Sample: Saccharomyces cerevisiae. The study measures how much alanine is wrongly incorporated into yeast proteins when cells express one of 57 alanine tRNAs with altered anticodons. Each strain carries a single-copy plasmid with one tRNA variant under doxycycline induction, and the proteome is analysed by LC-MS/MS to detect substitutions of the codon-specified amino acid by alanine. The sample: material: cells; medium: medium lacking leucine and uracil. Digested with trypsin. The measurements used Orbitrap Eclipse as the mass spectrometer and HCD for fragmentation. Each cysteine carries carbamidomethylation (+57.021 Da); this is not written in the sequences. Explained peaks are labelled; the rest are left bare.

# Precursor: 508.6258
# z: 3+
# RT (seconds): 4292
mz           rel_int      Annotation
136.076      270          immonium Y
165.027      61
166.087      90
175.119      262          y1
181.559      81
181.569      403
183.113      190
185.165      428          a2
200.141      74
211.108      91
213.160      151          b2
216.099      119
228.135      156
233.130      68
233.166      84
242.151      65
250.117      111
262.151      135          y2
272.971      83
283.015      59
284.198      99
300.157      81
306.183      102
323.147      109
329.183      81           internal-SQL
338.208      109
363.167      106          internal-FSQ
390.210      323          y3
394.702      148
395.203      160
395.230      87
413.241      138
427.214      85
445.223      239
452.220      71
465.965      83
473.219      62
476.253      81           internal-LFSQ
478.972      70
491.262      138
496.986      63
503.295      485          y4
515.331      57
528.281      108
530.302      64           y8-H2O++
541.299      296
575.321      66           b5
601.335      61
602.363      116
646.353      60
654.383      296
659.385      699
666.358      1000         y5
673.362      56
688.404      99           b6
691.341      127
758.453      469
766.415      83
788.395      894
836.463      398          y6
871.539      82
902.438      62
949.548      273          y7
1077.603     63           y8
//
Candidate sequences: {"VLFSQLK(ac)YLQSR": "near certain, 99%"}
Mods: acetylation on K7; Precursor mass error: +3.2 ppm; Share of listed intensity explained: 38%; Cleavages seen: 9 of 11; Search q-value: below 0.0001; Species: Saccharomyces cerevisiae; Order taken from the database: V1-L2, F3-S4